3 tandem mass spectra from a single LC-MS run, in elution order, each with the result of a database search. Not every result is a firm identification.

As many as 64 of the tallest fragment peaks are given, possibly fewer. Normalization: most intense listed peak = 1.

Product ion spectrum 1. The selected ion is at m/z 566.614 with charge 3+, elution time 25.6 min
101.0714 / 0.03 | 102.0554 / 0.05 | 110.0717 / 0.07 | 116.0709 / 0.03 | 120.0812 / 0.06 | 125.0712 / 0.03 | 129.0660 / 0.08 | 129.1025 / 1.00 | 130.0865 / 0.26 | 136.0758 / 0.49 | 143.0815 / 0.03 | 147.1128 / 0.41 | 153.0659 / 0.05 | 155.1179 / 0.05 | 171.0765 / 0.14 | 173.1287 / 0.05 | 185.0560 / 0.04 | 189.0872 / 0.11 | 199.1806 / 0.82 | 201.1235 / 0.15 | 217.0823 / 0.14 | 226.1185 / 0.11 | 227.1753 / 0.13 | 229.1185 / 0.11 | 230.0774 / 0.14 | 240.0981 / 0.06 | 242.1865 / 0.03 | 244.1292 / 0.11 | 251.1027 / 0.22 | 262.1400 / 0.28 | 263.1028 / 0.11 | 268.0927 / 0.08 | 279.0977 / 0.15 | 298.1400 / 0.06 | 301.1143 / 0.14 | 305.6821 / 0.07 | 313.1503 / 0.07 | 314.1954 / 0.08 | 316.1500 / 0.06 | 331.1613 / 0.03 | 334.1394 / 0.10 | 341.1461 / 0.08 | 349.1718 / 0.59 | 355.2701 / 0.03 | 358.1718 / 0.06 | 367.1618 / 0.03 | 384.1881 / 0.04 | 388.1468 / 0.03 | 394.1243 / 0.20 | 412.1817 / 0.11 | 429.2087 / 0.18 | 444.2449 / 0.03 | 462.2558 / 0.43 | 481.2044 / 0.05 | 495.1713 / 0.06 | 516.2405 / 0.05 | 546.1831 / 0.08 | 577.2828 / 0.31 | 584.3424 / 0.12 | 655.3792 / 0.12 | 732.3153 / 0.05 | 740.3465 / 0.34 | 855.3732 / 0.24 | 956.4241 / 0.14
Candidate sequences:
1) LIKNN(+0.98)ASTDYDLSDK (60%)
2) LIKN(+0.98)NASTDYDLSDK (35%)
Same sequence; the site is what is uncertain.
Ions assigned, taking the likeliest candidate:
101.0714 / 0.03 "n/a" | 102.0554 / 0.05 "n/a" | 110.0717 / 0.07 "n/a" | 116.0709 / 0.03 "n/a" | 120.0812 / 0.06 "n/a" | 125.0712 / 0.03 "n/a" | 129.0660 / 0.08 "n/a" | 129.1025 / 1.00 "y1-H2O" | 130.0865 / 0.26 "y1-NH3" | 136.0758 / 0.49 "Imm-Y" | 143.0815 / 0.03 "n/a" | 147.1128 / 0.41 "y1" | 153.0659 / 0.05 "n/a" | 155.1179 / 0.05 "n/a" | 171.0765 / 0.14 "int ST-H2O" | 173.1287 / 0.05 "int LS-CO" | 185.0560 / 0.04 "n/a" | 189.0872 / 0.11 "int ST" | 199.1806 / 0.82 "a2" | 201.1235 / 0.15 "int LS" | 217.0823 / 0.14 "int TD" | 226.1185 / 0.11 "n/a" | 227.1753 / 0.13 "b2" | 229.1185 / 0.11 "int DL" | 230.0774 / 0.14 "int NN(+0.98)" | 240.0981 / 0.06 "n/a" | 242.1865 / 0.03 "int IK" | 244.1292 / 0.11 "y2-H2O" | 251.1027 / 0.22 "int DY-CO" | 262.1400 / 0.28 "y2" | 263.1028 / 0.11 "n/a" | 268.0927 / 0.08 "n/a" | 279.0977 / 0.15 "int DY" | 298.1400 / 0.06 "int DLS-H2O" | 301.1143 / 0.14 "int NN(+0.98)A" | 305.6821 / 0.07 "n/a" | 313.1503 / 0.07 "n/a" | 314.1954 / 0.08 "n/a" | 316.1500 / 0.06 "int DLS" | 331.1613 / 0.03 "y3-H2O" | 334.1394 / 0.10 "n/a" | 341.1461 / 0.08 "n/a" | 349.1718 / 0.59 "y3" | 355.2701 / 0.03 "b3" | 358.1718 / 0.06 "int KNN(+0.98)" | 367.1618 / 0.03 "n/a" | 384.1881 / 0.04 "n/a" | 388.1468 / 0.03 "int NN(+0.98)AS" | 394.1243 / 0.20 "int DYD" | 412.1817 / 0.11 "n/a" | 429.2087 / 0.18 "int KNN(+0.98)A" | 444.2449 / 0.03 "y4-H2O" | 462.2558 / 0.43 "y4" | 481.2044 / 0.05 "n/a" | 495.1713 / 0.06 "int TDYD" | 516.2405 / 0.05 "n/a" | 546.1831 / 0.08 "n/a" | 577.2828 / 0.31 "y5" | 584.3424 / 0.12 "b5" | 655.3792 / 0.12 "b6" | 732.3153 / 0.05 "n/a" | 740.3465 / 0.34 "y6" | 855.3732 / 0.24 "y7" | 956.4241 / 0.14 "y8"

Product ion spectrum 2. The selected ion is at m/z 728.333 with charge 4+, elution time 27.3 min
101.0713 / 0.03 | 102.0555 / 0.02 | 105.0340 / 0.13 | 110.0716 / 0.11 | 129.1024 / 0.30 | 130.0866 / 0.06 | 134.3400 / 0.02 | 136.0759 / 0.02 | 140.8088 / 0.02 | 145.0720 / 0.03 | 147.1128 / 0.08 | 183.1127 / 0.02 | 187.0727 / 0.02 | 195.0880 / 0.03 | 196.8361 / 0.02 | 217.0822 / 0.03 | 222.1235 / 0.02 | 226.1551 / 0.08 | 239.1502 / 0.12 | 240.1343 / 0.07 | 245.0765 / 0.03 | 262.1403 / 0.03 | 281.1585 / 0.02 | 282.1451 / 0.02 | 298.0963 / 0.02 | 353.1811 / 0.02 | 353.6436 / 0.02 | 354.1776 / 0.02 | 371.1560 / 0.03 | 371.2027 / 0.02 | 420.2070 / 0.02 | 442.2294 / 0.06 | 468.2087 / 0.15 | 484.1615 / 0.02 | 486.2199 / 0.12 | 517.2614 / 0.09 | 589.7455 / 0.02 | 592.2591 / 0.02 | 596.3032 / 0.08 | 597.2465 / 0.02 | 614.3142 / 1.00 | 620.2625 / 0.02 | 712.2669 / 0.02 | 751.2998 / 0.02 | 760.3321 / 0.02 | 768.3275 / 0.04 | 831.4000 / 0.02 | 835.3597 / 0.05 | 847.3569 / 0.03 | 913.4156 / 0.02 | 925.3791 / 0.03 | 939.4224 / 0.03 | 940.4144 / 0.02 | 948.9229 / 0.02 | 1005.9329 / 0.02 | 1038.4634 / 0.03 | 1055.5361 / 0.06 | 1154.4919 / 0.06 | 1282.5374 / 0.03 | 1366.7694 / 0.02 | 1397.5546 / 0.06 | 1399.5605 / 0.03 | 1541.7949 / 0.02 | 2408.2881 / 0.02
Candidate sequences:
1) QKNN(+0.98)GQNLDEDLGHC(+57.02)EPKTDPPSADK picked at isotope +2 (70%)
2) QKNNGQN(+0.98)LDEDLGHC(+57.02)EPKTDPPSADK picked at isotope +2 (15%)
Protein match: GrpE protein homolog 1, mitochondrial (Grpel1, Q99LP6)
Ions assigned, taking the likeliest candidate:
101.0713 / 0.03 "a1" | 102.0555 / 0.02 "Imm-E" | 105.0340 / 0.13 "n/a" | 110.0716 / 0.11 "Imm-H" | 129.1024 / 0.30 "y1-H2O" | 130.0866 / 0.06 "y1-NH3" | 134.3400 / 0.02 "n/a" | 136.0759 / 0.02 "n/a" | 140.8088 / 0.02 "n/a" | 145.0720 / 0.03 "n/a" | 147.1128 / 0.08 "y1" | 183.1127 / 0.02 "n/a" | 187.0727 / 0.02 "int AD" | 195.0880 / 0.03 "int GH" | 196.8361 / 0.02 "n/a" | 217.0822 / 0.03 "int TD" | 222.1235 / 0.02 "n/a" | 226.1551 / 0.08 "int PK" | 239.1502 / 0.12 "b2-H2O" | 240.1343 / 0.07 "b2-NH3" | 245.0765 / 0.03 "int DE" | 262.1403 / 0.03 "y2" | 281.1585 / 0.02 "n/a" | 282.1451 / 0.02 "int PPS" | 298.0963 / 0.02 "int HC(+57.02)" | 353.1811 / 0.02 "int PPSA" | 353.6436 / 0.02 "n/a" | 354.1776 / 0.02 "b3-NH3" | 371.1560 / 0.03 "int PSAD" | 371.2027 / 0.02 "b3" | 420.2070 / 0.02 "y4" | 442.2294 / 0.06 "int PKTD" | 468.2087 / 0.15 "int PPSAD" | 484.1615 / 0.02 "int GHC(+57.02)E" | 486.2199 / 0.12 "n/a" | 517.2614 / 0.09 "y5" | 589.7455 / 0.02 "n/a" | 592.2591 / 0.02 "n/a" | 596.3032 / 0.08 "y6-H2O" | 597.2465 / 0.02 "n/a" | 614.3142 / 1.00 "y6" | 620.2625 / 0.02 "b11-H2O^2" | 712.2669 / 0.02 "n/a" | 751.2998 / 0.02 "n/a" | 760.3321 / 0.02 "n/a" | 768.3275 / 0.04 "b7-NH3" | 831.4000 / 0.02 "n/a" | 835.3597 / 0.05 "n/a" | 847.3569 / 0.03 "n/a" | 913.4156 / 0.02 "n/a" | 925.3791 / 0.03 "n/a" | 939.4224 / 0.03 "y17-H2O^2" | 940.4144 / 0.02 "n/a" | 948.9229 / 0.02 "n/a" | 1005.9329 / 0.02 "y18^2" | 1038.4634 / 0.03 "n/a" | 1055.5361 / 0.06 "y10" | 1154.4919 / 0.06 "n/a" | 1282.5374 / 0.03 "n/a" | 1366.7694 / 0.02 "n/a" | 1397.5546 / 0.06 "n/a" | 1399.5605 / 0.03 "n/a" | 1541.7949 / 0.02 "n/a" | 2408.2881 / 0.02 "n/a"

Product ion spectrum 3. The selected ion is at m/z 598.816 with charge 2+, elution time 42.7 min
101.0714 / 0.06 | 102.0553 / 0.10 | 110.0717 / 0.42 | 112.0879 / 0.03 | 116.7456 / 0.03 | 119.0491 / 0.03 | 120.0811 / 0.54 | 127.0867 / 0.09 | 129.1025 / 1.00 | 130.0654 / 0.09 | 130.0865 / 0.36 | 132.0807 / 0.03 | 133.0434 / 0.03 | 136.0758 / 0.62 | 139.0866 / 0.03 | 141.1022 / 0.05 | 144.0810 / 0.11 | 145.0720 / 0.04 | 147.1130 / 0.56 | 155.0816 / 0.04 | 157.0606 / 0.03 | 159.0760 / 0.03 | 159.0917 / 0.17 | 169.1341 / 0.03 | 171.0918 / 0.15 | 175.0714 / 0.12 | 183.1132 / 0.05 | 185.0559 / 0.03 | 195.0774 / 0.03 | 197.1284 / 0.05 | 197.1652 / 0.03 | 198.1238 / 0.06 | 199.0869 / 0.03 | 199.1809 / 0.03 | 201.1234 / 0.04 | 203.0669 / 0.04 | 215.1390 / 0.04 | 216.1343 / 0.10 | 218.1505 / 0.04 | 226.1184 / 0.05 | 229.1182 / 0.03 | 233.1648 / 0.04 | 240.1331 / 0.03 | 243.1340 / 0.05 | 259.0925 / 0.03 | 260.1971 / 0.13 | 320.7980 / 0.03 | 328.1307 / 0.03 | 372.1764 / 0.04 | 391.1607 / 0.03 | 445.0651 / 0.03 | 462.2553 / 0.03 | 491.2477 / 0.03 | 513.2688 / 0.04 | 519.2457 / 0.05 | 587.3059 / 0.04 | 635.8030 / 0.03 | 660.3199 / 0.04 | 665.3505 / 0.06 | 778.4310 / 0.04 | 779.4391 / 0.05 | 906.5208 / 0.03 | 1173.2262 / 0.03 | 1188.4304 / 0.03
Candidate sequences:
1) DSSKLEEFIK picked at isotope +1 (99%)
Bond coverage: 6 of 9
Protein match: Vacuolar protein sorting-associated protein 11 homolog (Vps11, Q91W86)
Ions assigned:
101.0714 / 0.06 "n/a" | 102.0553 / 0.10 "Imm-E" | 110.0717 / 0.42 "n/a" | 112.0879 / 0.03 "n/a" | 116.7456 / 0.03 "n/a" | 119.0491 / 0.03 "n/a" | 120.0811 / 0.54 "Imm-F" | 127.0867 / 0.09 "n/a" | 129.1025 / 1.00 "y1-H2O" | 130.0654 / 0.09 "n/a" | 130.0865 / 0.36 "y1-NH3" | 132.0807 / 0.03 "n/a" | 133.0434 / 0.03 "n/a" | 136.0758 / 0.62 "n/a" | 139.0866 / 0.03 "n/a" | 141.1022 / 0.05 "n/a" | 144.0810 / 0.11 "n/a" | 145.0720 / 0.04 "n/a" | 147.1130 / 0.56 "y1" | 155.0816 / 0.04 "n/a" | 157.0606 / 0.03 "n/a" | 159.0760 / 0.03 "n/a" | 159.0917 / 0.17 "n/a" | 169.1341 / 0.03 "n/a" | 171.0918 / 0.15 "n/a" | 175.0714 / 0.12 "a2" | 183.1132 / 0.05 "n/a" | 185.0559 / 0.03 "b2-H2O" | 195.0774 / 0.03 "n/a" | 197.1284 / 0.05 "n/a" | 197.1652 / 0.03 "n/a" | 198.1238 / 0.06 "n/a" | 199.0869 / 0.03 "n/a" | 199.1809 / 0.03 "n/a" | 201.1234 / 0.04 "n/a" | 203.0669 / 0.04 "b2" | 215.1390 / 0.04 "n/a" | 216.1343 / 0.10 "n/a" | 218.1505 / 0.04 "n/a" | 226.1184 / 0.05 "n/a" | 229.1182 / 0.03 "n/a" | 233.1648 / 0.04 "n/a" | 240.1331 / 0.03 "n/a" | 243.1340 / 0.05 "n/a" | 259.0925 / 0.03 "n/a" | 260.1971 / 0.13 "y2" | 320.7980 / 0.03 "n/a" | 328.1307 / 0.03 "n/a" | 372.1764 / 0.04 "int LEE" | 391.1607 / 0.03 "n/a" | 445.0651 / 0.03 "n/a" | 462.2553 / 0.03 "n/a" | 491.2477 / 0.03 "n/a" | 513.2688 / 0.04 "b5-H2O" | 519.2457 / 0.05 "int LEEF" | 587.3059 / 0.04 "n/a" | 635.8030 / 0.03 "n/a" | 660.3199 / 0.04 "b6" | 665.3505 / 0.06 "y5" | 778.4310 / 0.04 "y6" | 779.4391 / 0.05 "y6+i" | 906.5208 / 0.03 "n/a" | 1173.2262 / 0.03 "n/a" | 1188.4304 / 0.03 "n/a"

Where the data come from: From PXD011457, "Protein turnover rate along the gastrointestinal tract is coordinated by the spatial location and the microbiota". The sample under study is from Mus musculus. The sample: fraction: SAX fraction pH 3. The digest was prepared with trypsin. Fragmentation: HCD.